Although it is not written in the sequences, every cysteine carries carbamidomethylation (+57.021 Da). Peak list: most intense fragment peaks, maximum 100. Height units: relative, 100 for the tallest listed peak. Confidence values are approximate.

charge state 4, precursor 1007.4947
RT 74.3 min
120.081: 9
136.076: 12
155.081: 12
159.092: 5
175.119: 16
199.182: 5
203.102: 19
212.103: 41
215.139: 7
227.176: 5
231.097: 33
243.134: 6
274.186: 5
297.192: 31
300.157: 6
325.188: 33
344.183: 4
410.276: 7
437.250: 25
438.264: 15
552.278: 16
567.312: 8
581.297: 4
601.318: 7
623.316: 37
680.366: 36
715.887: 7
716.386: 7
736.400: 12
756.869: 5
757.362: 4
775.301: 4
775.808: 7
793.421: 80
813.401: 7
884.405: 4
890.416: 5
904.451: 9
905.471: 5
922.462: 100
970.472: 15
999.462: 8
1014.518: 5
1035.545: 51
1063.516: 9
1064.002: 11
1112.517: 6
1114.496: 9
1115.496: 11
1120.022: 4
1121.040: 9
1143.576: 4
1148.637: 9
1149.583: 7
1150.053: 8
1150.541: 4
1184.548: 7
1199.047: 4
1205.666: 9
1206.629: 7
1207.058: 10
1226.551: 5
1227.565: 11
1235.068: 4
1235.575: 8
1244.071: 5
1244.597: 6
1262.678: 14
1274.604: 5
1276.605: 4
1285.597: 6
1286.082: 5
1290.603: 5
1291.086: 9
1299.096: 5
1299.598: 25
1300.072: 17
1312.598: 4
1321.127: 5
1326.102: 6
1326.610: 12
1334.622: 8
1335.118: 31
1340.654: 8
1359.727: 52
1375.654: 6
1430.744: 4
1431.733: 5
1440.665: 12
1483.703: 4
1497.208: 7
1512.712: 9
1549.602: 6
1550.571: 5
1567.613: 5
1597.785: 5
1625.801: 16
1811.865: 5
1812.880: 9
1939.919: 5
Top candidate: TEITGVLYHEMTHIWQWN[Deamidated]GNGQAPGGLIEGIADYVR
Posterior probability: 0.65
Competing matches: TEITGVLYHEMTHIWQWNGN[Deamidated]GQAPGGLIEGIADYVR, probability 0.30
The site of the modification is ambiguous.
Precursor neutral mass: 4025.950 Da
Peak assignments, taking the likeliest candidate: imm. Y at 136.076, int. PG at 155.081, imm. W at 159.092, y1 at 175.119, int. LI-CO at 199.182, a2 at 203.102, int. PGG at 212.103, int. IT at 215.139, int. LI at 227.176, b2 at 231.097, int. EI at 243.134, y2 at 274.186, int. IEG at 300.157, int. PGGL at 325.188, b3 at 344.183, y3 at 437.250, y4 at 552.278, int. PGGLIE at 567.312, b6 at 601.318, y5 at 623.316, y13++ at 680.366, y14++ at 715.887, y14++ M+1 at 716.386, y6 at 736.400, b13++ at 756.869, y7 at 793.421, b14++ at 813.401, y8-H2O at 904.451, y8 at 922.462, b16++ at 970.472, b9 at 1014.518, y9 at 1035.545, b17++ at 1063.516, b18-NH3++ at 1112.517, b18++ at 1121.040, b10 at 1143.576, y10 at 1148.637, y11 at 1205.666, b21-NH3++ at 1226.551, b21++ at 1235.068, b21++ M+1 at 1235.575, y12 at 1262.678, b11 at 1274.604, b22-NH3++ at 1290.603, b22++ at 1299.096, b23-NH3++ at 1326.102, b23-NH3++ M+1 at 1326.610, b23++ at 1334.622, y13 at 1359.727, b12 at 1375.654, y14 at 1430.744, b13 at 1512.712, b14 at 1625.801, b15 at 1811.865, b15 M+1 at 1812.880, b16 at 1939.919

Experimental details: Sample source (organism): Olea europaea subsp. europaea. Recorded for this sample: strain: cultivar Galega vulgar, embryogenic line; material: conditioned culture medium (secretome). Protein digestion was performed with trypsin. Note that the instrument was Orbitrap Exploris 240.